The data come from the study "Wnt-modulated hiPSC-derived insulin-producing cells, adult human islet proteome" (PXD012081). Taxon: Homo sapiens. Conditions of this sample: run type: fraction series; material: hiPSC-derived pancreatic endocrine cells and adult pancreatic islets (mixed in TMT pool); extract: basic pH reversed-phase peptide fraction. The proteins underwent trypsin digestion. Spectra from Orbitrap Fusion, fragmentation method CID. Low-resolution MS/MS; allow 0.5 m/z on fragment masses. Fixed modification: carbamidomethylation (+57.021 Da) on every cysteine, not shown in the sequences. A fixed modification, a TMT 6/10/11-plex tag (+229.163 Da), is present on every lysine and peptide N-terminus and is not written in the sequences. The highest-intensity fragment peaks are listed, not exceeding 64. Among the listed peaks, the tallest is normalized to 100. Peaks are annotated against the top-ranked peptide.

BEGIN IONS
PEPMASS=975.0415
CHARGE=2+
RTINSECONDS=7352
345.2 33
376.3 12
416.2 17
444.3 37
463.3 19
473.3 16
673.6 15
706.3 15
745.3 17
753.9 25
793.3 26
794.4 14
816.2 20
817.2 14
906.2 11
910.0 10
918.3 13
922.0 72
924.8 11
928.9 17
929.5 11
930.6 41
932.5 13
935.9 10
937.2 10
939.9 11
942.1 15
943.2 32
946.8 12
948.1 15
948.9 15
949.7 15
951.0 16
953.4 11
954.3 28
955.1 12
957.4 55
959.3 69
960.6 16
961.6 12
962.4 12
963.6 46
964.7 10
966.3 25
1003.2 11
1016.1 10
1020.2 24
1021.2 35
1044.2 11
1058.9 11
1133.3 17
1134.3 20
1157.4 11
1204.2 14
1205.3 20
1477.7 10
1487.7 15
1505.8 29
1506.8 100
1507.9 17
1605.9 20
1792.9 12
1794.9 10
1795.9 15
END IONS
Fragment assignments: y8 (963.6); b2 (444.3); b1 (345.2); y14 (1505.8); y6 (793.3); precursor-H2O 2+ (966.3); b6 (816.2); y2 (463.3); a2 (416.2); b5 (745.3); y5 (706.3); y14-H2O (1487.7); y6 M+1 (794.4); y1 (376.3); y7 (906.2); b7 (929.5); y8 M+1 (964.7)
Proposed peptide: DVPGFAIGGLSGGESK, 99%
Elemental formula: C81[13C]8H143N19[15N]2O27 | Calculated monoisotopic mass: 1948.0671 Da | Precursor mass error: +0.7 ppm | Backbone bonds with an ion: 11 of 15 | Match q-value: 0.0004 | Organism: Homo sapiens